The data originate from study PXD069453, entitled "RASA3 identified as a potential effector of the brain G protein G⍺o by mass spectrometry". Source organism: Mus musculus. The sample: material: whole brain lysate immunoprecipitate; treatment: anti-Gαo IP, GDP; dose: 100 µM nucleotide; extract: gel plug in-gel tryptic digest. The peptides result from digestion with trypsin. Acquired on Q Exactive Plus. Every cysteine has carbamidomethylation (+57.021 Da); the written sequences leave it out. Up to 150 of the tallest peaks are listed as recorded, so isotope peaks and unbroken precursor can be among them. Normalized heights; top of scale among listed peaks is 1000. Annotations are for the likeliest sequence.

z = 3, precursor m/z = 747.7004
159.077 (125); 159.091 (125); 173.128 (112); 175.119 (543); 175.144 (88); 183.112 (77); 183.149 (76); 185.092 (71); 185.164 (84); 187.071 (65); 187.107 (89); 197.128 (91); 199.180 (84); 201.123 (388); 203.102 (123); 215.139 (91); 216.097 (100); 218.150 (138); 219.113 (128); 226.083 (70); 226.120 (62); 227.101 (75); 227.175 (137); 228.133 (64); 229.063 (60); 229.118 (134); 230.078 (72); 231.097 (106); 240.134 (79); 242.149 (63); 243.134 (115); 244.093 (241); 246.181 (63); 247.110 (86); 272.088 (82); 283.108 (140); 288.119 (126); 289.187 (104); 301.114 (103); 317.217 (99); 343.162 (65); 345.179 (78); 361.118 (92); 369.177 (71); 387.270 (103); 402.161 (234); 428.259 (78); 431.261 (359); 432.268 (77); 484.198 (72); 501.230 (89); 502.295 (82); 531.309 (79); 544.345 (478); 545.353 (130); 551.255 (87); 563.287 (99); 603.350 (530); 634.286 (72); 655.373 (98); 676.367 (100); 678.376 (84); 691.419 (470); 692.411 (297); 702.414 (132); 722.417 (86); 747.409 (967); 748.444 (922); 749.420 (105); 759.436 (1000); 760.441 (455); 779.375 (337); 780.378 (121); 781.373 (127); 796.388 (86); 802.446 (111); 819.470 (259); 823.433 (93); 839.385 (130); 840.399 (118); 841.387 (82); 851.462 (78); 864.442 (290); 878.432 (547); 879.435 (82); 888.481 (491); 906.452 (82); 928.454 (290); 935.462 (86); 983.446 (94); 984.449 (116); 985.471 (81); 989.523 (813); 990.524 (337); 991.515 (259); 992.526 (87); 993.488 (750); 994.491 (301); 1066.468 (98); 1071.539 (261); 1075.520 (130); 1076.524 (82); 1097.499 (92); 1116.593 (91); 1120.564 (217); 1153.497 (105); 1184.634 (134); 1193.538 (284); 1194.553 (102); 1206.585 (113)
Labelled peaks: 175.119 is y1+ +R | 387.270 is y3+ +LV | 502.295 is y4+ +D | 603.350 is y5+ +T | 702.414 is y6+ +V | 759.436 is y7+ +G | 888.481 is y8+ +E | 989.523 is y9+ +T | 345.179 is b3+ +SKE | 1066.468 is b10+ | 1153.497 is b11+ +S | 984.449 is b19++ | 242.149 is int IAG | 244.093 is int AGD | 288.119 is int TEG | 760.441 is y7+ isotope | 990.524 is y9+ isotope
Proposed peptide: SKEYSIAGDDSVTEGVTDLVR
Probability: 0.99
Modified residues: none | Monoisotopic mass: 2240.0808 Da | Precursor error: -0.7 ppm | Backbone bonds with an ion: 12 of 20 | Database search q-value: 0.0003 | From protein: Small G protein signaling modulator 3 (Sgsm3, Q8VCZ6) | Position in protein: 541-561 | Precursor neutral mass: 2240.079 Da | Stretches of unproven order: S1-E3, Y4-D10